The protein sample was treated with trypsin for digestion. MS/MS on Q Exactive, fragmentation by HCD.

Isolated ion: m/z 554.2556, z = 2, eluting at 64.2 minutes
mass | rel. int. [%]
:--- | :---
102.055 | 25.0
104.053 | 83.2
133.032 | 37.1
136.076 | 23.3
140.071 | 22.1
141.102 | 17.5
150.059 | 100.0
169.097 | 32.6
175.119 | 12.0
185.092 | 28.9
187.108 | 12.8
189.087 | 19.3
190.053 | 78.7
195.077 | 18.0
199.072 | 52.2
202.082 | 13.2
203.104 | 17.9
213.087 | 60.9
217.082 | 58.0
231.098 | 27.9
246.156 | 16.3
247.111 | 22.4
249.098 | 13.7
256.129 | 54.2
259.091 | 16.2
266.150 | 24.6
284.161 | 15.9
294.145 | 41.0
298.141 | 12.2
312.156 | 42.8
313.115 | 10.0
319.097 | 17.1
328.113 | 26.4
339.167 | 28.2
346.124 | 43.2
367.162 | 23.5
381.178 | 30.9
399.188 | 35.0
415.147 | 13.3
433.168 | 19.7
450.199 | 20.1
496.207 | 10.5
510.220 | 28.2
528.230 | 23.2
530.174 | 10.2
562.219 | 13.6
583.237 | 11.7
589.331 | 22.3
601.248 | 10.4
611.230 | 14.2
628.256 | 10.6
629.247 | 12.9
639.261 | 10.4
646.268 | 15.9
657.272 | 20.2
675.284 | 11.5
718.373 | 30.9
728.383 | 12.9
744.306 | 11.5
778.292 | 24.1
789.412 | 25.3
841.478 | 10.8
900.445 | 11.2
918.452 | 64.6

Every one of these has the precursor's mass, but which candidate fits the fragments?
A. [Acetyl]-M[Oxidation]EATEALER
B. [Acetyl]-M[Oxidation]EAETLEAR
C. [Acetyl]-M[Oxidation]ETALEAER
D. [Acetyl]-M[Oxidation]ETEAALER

Chosen: B ([Acetyl]-M[Oxidation]EAETLEAR). b and y ions that find a matching peak: 6 for A, 8 for B, 5 for C and 5 for D.

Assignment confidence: 0.99
Peak annotations: 102.055 (imm E), 104.053 (imm M), 175.119 (y1), 190.053 (b1), 246.156 (y2), 319.097 (b2), 589.331 (y5), 718.373 (y6), 789.412 (y7), 900.445 (y8-H2O), 918.452 (y8)